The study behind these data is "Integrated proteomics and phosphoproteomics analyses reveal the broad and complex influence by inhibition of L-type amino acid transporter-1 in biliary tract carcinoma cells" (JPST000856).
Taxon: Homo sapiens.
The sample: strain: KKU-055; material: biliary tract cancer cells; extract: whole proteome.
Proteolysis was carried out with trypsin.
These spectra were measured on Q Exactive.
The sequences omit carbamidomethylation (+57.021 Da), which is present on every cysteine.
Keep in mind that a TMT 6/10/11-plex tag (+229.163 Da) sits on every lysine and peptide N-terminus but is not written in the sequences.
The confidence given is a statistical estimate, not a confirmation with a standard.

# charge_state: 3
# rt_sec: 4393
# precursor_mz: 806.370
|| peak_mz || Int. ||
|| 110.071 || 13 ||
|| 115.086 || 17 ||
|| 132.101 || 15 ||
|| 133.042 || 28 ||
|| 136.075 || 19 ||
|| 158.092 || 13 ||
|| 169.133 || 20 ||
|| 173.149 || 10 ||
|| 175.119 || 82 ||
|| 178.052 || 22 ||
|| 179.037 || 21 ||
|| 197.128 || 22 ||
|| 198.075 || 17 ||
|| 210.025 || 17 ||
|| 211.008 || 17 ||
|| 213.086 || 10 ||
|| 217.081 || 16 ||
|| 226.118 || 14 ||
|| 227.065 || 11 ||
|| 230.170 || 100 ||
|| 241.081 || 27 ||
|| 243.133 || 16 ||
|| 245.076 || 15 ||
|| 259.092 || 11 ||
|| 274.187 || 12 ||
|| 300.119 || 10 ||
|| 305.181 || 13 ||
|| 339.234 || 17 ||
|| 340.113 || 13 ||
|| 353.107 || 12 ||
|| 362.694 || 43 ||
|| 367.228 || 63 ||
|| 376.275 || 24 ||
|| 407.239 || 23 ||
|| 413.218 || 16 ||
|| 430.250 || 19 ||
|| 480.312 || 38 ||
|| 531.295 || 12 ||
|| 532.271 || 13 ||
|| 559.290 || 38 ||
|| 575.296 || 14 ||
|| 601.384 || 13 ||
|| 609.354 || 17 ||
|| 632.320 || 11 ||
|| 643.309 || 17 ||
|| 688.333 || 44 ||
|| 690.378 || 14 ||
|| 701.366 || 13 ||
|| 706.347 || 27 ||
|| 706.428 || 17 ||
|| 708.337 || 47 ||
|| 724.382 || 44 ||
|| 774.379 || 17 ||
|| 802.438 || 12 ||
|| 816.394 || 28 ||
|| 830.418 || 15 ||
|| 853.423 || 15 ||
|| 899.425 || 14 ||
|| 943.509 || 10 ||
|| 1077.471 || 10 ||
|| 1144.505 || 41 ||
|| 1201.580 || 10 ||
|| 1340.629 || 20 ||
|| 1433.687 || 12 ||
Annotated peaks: 175.119 y1 +R, 274.187 y2 +V, 532.271 y4 +EE, 1144.505 y9, 1340.629 y11 +PV, 430.250 b2 +AE, 559.290 b3 +E, 688.333 b4 +E, 816.394 b5 +Q, 1077.471 b7 +TC, 158.092 y1-NH3, 643.309 y5-H2O, 899.425 b6-H2O, 531.295 a3, 133.042 imm C(cam), 230.170 cleaved tag
Match: AEEEQTCPVPQEEEEEVR
ID confidence: 0.99
Lower-ranked matches: nothing close
Modifications: only the fixed ones | Elemental formula: C96[13C]4H158N25[15N]O41S | Explained intensity: 35% | Bonds covered: 9 of 17 | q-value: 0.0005 | Protein: Adiponectin receptor protein 1 (ADIPOR1, Q96A54) | Location: 48-65 | Protein's organism: Homo sapiens